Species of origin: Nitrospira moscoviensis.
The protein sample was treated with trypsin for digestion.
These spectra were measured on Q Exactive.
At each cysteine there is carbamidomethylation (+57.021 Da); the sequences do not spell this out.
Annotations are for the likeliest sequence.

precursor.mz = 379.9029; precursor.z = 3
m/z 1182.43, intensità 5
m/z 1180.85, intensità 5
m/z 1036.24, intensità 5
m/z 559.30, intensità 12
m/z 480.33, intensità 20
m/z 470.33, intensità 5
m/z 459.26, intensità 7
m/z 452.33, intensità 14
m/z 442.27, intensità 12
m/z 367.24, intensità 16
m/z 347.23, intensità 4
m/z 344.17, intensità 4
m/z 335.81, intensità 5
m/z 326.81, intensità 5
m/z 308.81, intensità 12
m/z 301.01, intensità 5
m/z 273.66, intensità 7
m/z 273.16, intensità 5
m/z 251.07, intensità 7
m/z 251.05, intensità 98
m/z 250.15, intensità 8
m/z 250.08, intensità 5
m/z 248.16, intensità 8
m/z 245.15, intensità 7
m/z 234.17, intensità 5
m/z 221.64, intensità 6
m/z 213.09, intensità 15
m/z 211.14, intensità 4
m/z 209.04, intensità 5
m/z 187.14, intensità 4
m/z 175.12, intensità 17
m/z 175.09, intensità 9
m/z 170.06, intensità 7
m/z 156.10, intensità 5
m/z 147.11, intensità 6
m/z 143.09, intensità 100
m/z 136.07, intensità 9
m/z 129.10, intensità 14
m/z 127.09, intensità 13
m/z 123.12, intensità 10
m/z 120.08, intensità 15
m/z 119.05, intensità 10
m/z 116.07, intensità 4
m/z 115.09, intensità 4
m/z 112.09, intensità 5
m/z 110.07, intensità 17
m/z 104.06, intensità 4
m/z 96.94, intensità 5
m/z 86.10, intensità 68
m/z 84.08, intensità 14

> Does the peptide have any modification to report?
None.

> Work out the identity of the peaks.
y1 +K: 147.11
y2 +T: 248.16
y3 +V: 347.23
y5 +PD: 559.30
b3 +RPI: 367.24
b4 +I: 480.33
y1-H2O: 129.10
y2-NH3²⁺: 116.07
b3-H2O²⁺: 175.12
a4: 452.33
Imm-K-NH3: 84.08
Imm-L/I: 86.10
Imm-R-NH3: 112.09

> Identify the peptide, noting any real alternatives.
RPIIVPDVTK [0.99]

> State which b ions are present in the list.
b3 and b4.

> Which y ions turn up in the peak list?
y1, y2, y3 and y5.

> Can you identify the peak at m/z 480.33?
What appears at m/z 480.33 is b4, namely the first 4 residues (RPII), charge 1+.